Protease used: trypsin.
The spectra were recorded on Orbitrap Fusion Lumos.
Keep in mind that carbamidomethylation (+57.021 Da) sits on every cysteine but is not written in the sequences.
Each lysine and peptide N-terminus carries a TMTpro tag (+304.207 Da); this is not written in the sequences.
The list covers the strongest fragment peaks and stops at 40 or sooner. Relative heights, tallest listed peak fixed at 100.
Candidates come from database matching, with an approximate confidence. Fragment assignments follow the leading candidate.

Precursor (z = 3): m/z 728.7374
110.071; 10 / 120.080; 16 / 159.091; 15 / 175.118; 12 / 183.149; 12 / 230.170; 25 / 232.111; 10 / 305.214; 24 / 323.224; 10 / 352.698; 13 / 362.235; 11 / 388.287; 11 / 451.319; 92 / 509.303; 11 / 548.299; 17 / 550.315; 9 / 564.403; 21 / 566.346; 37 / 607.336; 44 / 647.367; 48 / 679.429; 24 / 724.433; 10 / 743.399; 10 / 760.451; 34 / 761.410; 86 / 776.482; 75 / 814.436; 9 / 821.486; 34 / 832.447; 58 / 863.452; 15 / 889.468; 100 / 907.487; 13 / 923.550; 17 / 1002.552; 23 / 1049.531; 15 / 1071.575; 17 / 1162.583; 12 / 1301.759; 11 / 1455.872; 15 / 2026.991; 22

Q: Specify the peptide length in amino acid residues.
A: Its length is 16 residues.

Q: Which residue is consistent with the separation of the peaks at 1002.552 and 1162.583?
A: The peaks are 160.031 apart, matching cysteine (C) with carbamidomethylation with residue mass 160.031.

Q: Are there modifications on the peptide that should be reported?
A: No, none to report.

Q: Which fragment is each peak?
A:
ion	m/z
y1 +K	451.319
y2 +D	566.346
y3 +L	679.429
y4 +P	776.482
y5 +F	923.550
b3 +STG	550.315
b4 +G	607.336
b6 +PG	761.410
b7 +A	832.447
b8 +G	889.468
b9 +L	1002.552
b10 +C	1162.583
b6-H2O	743.399
b7-H2O	814.436
F immonium	120.080
whole tag	305.214

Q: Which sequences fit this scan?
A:
* STGGPGAGLCVFPLDK | 99%

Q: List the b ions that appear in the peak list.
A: b3, b4, b6, b7, b8, b9 and b10.

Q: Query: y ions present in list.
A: y1, y2, y3, y4 and y5.

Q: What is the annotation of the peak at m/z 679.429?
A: Ion: y3. m/z: 679.429. Corresponds to the last 3 residues (LDK), charge 1+.